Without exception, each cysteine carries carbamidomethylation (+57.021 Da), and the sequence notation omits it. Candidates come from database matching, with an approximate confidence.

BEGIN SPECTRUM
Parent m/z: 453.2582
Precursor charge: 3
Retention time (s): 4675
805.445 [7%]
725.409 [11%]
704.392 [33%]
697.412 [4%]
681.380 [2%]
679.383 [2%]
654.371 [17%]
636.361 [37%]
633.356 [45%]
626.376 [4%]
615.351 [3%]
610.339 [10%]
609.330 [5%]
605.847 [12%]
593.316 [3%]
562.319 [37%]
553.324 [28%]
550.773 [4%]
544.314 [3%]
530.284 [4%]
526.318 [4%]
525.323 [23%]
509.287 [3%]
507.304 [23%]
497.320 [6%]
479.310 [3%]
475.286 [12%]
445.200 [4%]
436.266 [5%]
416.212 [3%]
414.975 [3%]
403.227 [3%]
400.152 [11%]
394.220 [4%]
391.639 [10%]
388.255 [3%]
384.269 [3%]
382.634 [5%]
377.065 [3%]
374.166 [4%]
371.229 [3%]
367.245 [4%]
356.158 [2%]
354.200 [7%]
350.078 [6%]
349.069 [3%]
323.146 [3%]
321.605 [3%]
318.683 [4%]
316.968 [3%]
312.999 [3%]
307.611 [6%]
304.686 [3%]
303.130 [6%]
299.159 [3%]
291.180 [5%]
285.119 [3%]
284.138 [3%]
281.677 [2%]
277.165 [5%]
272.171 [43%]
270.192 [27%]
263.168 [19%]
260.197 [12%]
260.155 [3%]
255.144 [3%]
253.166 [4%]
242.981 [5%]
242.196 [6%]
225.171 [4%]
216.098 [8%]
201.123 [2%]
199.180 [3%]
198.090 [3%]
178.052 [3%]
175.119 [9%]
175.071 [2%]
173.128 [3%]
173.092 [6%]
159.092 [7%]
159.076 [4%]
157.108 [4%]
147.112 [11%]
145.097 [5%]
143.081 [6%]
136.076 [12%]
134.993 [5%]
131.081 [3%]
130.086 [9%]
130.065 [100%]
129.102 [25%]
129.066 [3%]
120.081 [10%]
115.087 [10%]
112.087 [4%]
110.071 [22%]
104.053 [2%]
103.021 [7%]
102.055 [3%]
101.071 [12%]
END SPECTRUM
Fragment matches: imm. Q at 101.071 | imm. R-NH3 at 112.087 | y1-H2O at 129.102 | y1-NH3 at 130.086 | y1 at 147.112 | imm. W at 159.092 | b3-H2O++ at 175.119 | a2 at 242.196 | b2-NH3 at 253.166 | y2 at 260.197 | b2 at 270.192 | b4++ at 277.165 | int(SSQ-H2O) at 285.119 | int(SSQ) at 303.130 | b5-H2O++ at 318.683 | b6-H2O++ at 354.200 | b3 at 367.245 | y3-NH3 at 371.229 | int(ASSQ) at 374.166 | y3 at 388.255 | y8-H2O++ at 394.220 | y8++ at 403.227 | int(SSQL) at 416.212 | y4 at 475.286 | y5-H2O at 544.314 | b4 at 553.324 | y5 at 562.319 | y6-H2O at 615.351 | a5 at 626.376 | y6 at 633.356 | b5-H2O at 636.361 | b5 at 654.371 | precursor++ at 679.383 | a6 at 697.412 | y7 at 704.392 | b6 at 725.409 | y8 at 805.445
Hits:
* RIPWTAASSQLK, near certain, 99%
Modifications: none | Molecular formula: C61H100N18O17 | Theoretical neutral mass: 1356.7514 Da | Error: +1.0 ppm | Protein: SRA stem-loop-interacting RNA-binding protein, mitochondrial (SLIRP, Q9GZT3) | Protein positions: 25-36 | Neutral mass: 1356.753 Da | Order not fixed by the main ion series: R1-I2

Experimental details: Species listed for the study: Homo sapiens and Mus musculus. Digestion: trypsin. Data were collected on Q Exactive.